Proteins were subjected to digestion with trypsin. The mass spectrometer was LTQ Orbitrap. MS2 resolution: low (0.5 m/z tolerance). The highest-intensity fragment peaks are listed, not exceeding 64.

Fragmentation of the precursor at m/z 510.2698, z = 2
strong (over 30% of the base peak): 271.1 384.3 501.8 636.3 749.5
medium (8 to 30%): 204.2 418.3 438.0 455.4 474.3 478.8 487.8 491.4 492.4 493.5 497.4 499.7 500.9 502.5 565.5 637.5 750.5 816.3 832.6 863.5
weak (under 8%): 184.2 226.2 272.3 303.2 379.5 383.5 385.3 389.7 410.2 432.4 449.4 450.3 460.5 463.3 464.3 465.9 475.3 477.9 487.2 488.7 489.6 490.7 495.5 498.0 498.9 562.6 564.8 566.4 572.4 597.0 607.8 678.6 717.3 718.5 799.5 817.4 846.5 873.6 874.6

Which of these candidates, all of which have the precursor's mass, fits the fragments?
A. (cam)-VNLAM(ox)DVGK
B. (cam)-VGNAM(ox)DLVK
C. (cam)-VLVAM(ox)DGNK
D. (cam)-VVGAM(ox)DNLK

A

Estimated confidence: probable, 85%
What each peak is:
204.2,y2
271.1,b2
303.2,y3
384.3,b3
385.3,b3 M+1
418.3,y4
455.4,b4
565.5,y5
566.4,y5 M+1
636.3,y6
637.5,y6 M+1
749.5,y7
750.5,y7 M+1
799.5,b7-NH3
816.3,b7
817.4,b7 M+1
846.5,y8-NH3
863.5,y8
873.6,b8